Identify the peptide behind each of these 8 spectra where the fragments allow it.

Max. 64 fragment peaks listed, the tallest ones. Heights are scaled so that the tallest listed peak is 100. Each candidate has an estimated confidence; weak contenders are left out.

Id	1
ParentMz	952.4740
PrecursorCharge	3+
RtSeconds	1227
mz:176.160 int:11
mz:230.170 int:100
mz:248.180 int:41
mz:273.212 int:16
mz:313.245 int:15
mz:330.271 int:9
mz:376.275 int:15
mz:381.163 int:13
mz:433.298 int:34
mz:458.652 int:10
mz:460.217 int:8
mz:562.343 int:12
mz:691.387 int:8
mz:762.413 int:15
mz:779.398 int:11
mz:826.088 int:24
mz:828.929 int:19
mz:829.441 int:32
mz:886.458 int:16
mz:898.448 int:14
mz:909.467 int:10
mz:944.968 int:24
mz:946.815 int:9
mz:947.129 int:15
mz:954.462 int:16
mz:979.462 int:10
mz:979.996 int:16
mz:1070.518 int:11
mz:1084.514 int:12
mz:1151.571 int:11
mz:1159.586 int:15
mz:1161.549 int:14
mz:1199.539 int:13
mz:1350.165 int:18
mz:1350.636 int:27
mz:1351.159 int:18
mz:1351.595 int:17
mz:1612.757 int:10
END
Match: (+229.16)-C(+47.98)C(+57.02)K(+229.16)ADDK(+229.16)ETC(+57.02)FAEEGK(+229.16) [90%]
Theoretical neutral mass: 2854.3959 Da; Explained intensity: 41%; From protein: Albumin (ALB, P02768); Protein's organism: Homo sapiens
What each peak is:
230.170 → tag ion
376.275 → y1
381.163 → b1
433.298 → y2
562.343 → y3
691.387 → y4
762.413 → y5
828.929 → y10²⁺
886.458 → y11²⁺
898.448 → b3
946.815 → precursor-NH3³⁺
1084.514 → b5
1199.539 → b6

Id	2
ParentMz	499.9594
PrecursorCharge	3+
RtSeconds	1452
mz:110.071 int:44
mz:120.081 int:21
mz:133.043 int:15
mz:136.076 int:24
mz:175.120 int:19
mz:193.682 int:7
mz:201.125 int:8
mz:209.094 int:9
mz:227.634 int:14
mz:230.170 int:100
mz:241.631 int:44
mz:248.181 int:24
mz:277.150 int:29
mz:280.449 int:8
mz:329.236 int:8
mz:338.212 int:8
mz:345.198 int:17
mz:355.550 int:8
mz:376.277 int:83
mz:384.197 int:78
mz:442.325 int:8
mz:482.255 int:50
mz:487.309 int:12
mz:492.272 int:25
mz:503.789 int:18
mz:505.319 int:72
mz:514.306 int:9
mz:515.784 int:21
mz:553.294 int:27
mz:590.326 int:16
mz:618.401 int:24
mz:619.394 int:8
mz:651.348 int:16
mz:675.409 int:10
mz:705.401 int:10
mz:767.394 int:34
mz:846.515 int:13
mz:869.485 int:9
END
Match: (+229.16)-DHAVDLIQ(+0.98)K(+229.16) [99%]
Theoretical neutral mass: 1496.8604 Da; Explained intensity: 66%
What each peak is:
110.071 → imm. H
230.170 → tag ion
241.631 → b2²⁺
277.150 → b3²⁺
345.198 → b1
376.277 → y1
384.197 → b5²⁺
482.255 → b2
487.309 → y2-H2O
505.319 → y2
553.294 → b3
618.401 → y3
767.394 → b5
846.515 → y5

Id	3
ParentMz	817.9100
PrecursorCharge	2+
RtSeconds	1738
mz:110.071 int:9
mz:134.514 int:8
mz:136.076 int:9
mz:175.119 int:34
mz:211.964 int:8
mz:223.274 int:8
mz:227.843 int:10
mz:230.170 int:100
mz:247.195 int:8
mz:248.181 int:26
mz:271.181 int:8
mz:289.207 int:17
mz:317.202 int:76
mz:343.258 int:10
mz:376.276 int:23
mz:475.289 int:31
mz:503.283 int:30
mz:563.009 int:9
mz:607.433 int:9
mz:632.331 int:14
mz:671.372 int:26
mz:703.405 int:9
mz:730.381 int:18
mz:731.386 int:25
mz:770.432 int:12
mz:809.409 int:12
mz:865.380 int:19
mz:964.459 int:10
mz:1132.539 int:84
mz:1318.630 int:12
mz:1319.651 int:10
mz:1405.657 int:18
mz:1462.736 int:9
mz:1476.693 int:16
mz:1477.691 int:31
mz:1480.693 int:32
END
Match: (+229.16)-SWPAVGN(+0.98)C(+57.02)SSALR [45%]
What each peak is:
175.119 → y1
230.170 → tag ion
271.181 → y2-NH3
289.207 → a1
317.202 → b1
475.289 → a2
503.283 → b2
671.372 → b4
770.432 → b5
809.409 → precursor-NH3²⁺
865.380 → y8
964.459 → y9
1132.539 → y11
1318.630 → y12

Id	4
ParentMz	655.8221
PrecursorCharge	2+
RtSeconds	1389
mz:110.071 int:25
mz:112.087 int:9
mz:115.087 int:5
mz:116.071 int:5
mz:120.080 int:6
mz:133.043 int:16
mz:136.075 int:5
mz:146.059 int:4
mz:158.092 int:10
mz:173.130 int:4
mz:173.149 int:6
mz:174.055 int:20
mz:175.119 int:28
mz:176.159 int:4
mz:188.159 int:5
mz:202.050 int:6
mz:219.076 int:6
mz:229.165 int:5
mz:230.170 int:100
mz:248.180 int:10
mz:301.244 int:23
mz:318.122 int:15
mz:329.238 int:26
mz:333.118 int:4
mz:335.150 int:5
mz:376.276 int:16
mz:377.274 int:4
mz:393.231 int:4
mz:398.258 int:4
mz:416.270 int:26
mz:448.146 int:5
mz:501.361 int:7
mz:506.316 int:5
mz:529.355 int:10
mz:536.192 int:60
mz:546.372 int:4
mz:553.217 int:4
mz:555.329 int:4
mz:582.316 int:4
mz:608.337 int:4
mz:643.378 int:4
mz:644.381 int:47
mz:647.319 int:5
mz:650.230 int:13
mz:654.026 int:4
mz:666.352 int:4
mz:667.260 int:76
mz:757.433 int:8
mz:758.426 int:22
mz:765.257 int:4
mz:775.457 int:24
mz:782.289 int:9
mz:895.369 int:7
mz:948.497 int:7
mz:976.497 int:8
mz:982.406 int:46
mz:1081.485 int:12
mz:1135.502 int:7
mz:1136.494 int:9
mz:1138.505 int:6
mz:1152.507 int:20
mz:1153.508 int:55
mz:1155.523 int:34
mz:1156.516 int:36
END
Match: (+229.16)-VSIDNW(+31.99)C(+57.02)R [90%]
Theoretical neutral mass: 1309.6288 Da; Explained intensity: 60%; From protein: Amyloid beta precursor like protein 2 (APLP2, Q06481); Protein's organism: Homo sapiens
What each peak is:
112.087 → imm. R-NH3
133.043 → imm. C(cam)
158.092 → y1-NH3
175.119 → y1
230.170 → tag ion
301.244 → a1
318.122 → y2-NH3
329.238 → b1
333.118 → int NW(+31.99)
335.150 → y2
398.258 → b2-H2O
416.270 → b2
448.146 → int DNW(+31.99)
501.361 → a3
529.355 → b3
536.192 → y3-NH3
553.217 → y3
644.381 → b4
650.230 → y4-NH3
667.260 → y4
758.426 → b5
765.257 → y5-NH3
782.289 → y5
895.369 → y6
948.497 → a6
976.497 → b6
982.406 → y7

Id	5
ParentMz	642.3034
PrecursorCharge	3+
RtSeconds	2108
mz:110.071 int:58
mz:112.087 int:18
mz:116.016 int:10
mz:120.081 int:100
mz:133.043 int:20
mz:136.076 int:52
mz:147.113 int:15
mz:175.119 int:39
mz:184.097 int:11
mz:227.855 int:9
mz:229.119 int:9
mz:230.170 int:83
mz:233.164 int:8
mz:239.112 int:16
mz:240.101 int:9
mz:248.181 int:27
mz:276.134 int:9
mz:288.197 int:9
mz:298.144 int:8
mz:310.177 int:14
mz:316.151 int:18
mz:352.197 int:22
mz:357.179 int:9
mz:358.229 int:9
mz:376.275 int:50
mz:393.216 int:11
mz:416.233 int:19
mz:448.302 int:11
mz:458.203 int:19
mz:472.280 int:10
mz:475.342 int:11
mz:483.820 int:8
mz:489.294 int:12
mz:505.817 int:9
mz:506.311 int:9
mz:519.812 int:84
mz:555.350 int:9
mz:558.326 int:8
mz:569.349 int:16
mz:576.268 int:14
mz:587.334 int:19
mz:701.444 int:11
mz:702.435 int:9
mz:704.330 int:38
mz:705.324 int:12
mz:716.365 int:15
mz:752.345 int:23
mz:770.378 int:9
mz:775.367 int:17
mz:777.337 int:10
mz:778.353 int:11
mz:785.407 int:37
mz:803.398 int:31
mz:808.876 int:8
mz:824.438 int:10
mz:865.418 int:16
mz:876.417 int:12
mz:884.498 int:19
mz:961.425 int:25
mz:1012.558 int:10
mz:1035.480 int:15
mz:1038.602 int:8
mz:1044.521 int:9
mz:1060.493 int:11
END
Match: (+229.16)-GEC(+57.02)QAEGVLFFQ(-17.03)GDR [35%]
What each peak is:
112.087 → imm. R-NH3
120.081 → imm. F
133.043 → imm. C(cam)
175.119 → y1
230.170 → tag ion
357.179 → int AEGV
416.233 → b2
458.203 → y4
576.268 → b3
704.330 → b4
752.345 → y6
775.367 → b5
865.418 → y7
961.425 → b7
1060.493 → b8

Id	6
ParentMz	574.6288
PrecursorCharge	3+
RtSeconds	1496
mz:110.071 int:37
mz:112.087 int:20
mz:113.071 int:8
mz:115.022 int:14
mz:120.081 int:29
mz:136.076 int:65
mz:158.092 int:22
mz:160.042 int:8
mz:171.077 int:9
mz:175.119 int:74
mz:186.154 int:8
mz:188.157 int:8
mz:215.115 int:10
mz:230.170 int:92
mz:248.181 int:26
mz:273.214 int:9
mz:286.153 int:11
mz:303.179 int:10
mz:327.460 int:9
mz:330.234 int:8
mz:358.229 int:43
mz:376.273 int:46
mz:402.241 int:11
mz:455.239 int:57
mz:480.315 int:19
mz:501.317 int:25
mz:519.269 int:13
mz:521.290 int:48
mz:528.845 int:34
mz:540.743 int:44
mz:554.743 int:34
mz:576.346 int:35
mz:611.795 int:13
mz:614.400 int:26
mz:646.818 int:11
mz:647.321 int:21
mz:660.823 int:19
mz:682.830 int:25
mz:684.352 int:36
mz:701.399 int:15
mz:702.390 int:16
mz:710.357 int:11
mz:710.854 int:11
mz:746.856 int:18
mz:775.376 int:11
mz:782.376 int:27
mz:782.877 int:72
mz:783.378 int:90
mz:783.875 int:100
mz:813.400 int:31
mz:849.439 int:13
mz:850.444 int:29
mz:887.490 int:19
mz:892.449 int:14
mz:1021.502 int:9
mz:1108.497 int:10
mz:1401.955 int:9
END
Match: (+229.16)-QYYEGSEIVVAGR with a sodium ion in place of a proton (+21.982 Da); the site is not settled [90%]
From protein: Inter-alpha-trypsin inhibitor heavy chain H1 (ITIH1, P19827); Protein's organism: Homo sapiens
What each peak is:
112.087 → imm. R-NH3
136.076 → imm. Y
158.092 → y1-NH3
175.119 → y1
215.115 → y2-NH3
230.170 → tag ion
286.153 → y3-NH3
303.179 → y3
330.234 → a1
358.229 → b1
402.241 → y4
455.239 → y9²⁺
501.317 → y5
521.290 → b2
614.400 → y6
682.830 → y12²⁺
684.352 → b3
813.400 → b4
892.449 → y9-NH3
1021.502 → y10-NH3
1108.497 → b7

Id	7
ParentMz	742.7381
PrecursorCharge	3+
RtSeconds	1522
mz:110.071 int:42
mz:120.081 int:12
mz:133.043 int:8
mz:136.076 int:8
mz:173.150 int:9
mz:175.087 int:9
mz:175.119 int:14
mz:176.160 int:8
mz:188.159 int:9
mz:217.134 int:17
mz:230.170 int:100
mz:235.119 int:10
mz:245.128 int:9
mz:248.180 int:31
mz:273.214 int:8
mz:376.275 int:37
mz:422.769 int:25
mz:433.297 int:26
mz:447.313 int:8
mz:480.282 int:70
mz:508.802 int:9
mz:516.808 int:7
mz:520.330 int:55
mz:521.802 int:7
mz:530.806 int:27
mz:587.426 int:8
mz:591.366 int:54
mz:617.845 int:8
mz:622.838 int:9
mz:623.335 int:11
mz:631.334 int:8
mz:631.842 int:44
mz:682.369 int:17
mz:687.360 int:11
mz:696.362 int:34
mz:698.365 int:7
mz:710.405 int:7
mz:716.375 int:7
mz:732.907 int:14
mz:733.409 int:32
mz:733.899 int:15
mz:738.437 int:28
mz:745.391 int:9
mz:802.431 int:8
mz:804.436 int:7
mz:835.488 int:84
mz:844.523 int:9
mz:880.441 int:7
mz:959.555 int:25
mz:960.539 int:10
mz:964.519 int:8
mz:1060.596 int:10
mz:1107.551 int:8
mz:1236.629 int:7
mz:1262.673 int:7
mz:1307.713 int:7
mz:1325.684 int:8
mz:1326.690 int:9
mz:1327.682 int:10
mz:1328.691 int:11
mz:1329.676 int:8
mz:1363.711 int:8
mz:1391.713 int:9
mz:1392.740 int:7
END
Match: (+229.16)-K(+229.16)AADDTW(+15.99)EPFASGK(+229.16) [90%]
Theoretical neutral mass: 2225.1937 Da; Explained intensity: 64%; From protein: Transthyretin (TTR, P02766); Protein's organism: Homo sapiens
What each peak is:
120.081 → imm. F
217.134 → int PF-CO
230.170 → tag ion
245.128 → int PF
376.275 → y1
422.769 → b4²⁺
433.297 → y2
480.282 → b5²⁺
520.330 → y3
521.802 → b6-H2O²⁺
530.806 → b6²⁺
587.426 → b1
591.366 → y4
622.838 → b7-H2O²⁺
623.335 → b7-NH3²⁺
631.842 → b7²⁺
687.360 → b8-H2O²⁺
696.362 → b8²⁺
738.437 → y5
835.488 → y6
844.523 → b4
959.555 → b5
964.519 → y7
1060.596 → b6
1262.673 → b7
1391.713 → b8

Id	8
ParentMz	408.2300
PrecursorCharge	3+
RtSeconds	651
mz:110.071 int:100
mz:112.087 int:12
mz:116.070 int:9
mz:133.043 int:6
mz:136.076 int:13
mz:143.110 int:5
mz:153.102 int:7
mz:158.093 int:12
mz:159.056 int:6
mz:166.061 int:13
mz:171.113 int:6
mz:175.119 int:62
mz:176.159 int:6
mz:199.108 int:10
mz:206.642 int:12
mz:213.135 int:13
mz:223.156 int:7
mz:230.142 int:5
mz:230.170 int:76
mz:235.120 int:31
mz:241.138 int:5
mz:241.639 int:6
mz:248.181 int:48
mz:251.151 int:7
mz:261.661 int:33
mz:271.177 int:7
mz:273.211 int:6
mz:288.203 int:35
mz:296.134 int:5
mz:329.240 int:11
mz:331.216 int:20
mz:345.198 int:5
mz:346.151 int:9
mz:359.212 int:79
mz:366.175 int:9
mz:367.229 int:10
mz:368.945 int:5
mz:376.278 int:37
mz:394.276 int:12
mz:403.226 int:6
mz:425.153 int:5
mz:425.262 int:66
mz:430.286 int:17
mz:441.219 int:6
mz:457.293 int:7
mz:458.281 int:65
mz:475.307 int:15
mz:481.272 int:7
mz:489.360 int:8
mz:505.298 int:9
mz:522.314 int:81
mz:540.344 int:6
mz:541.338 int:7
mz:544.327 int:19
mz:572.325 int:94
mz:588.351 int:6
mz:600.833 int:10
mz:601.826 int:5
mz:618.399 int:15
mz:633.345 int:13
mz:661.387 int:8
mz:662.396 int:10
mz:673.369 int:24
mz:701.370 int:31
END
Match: (+229.16)-Q(+0.98)VNEPHIR [99%]
Theoretical neutral mass: 1221.6669 Da; Explained intensity: 70%; From protein: Collagen alpha-1(VI) chain (COL6A1, P12109); Protein's organism: Homo sapiens
What each peak is:
110.071 → imm. H
112.087 → imm. R-NH3
158.093 → y1-NH3
175.119 → y1
213.135 → y3²⁺
223.156 → int HI-CO
230.170 → tag ion
235.120 → int PH
251.151 → int HI
261.661 → y4²⁺
271.177 → y2-NH3
288.203 → y2
331.216 → a1
359.212 → b1
425.262 → y3
430.286 → a2
458.281 → b2
522.314 → y4
544.327 → a3
572.325 → b3
633.345 → y5-H2O
673.369 → a4
701.370 → b4

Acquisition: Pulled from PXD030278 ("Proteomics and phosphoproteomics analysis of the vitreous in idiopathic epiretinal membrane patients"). Origin (species): Homo sapiens. The sample: material: vitreous humor. Digested with trypsin. How were the spectra acquired? On Orbitrap Exploris 480, using HCD.